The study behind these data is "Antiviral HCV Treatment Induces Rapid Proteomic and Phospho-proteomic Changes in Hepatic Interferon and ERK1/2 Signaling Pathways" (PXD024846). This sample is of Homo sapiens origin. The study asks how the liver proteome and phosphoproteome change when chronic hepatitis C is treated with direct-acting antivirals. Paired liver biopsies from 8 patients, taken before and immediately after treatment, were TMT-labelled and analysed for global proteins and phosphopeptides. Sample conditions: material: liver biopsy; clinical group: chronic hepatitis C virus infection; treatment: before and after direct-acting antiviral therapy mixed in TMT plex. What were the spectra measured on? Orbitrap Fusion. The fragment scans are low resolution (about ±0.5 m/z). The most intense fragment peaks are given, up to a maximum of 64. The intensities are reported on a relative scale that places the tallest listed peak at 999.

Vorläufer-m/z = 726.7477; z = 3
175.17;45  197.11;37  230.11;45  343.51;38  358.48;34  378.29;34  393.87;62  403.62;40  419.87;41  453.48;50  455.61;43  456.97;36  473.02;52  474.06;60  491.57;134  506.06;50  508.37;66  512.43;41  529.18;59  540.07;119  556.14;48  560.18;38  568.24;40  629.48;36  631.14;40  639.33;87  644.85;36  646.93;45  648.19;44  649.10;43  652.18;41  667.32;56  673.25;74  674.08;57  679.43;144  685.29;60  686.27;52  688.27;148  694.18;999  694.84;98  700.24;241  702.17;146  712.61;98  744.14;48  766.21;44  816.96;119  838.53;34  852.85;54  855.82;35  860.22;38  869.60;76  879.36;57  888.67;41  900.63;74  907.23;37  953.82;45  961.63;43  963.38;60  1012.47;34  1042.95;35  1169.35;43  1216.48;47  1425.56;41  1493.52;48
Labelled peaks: 175.17: y1 +R | 702.17: y6 | 688.27: b8(2+) | 540.07: b6-H3PO4(2+) | 639.33: b8-H3PO4(2+) | 679.43: b8-H2O(2+) | 953.82: b14-H3PO4(2+) | 694.18: precursor-H3PO4(3+)
Best candidate: (tmt)-K(tmt)VPQVS(ph)TPTLVEVSR [tentative, 60%]; (tmt)-K(tmt)VPQVST(ph)PTLVEVSR [speculative, 35%]
Species: Homo sapiens; Measured neutral mass: 2177.221 Da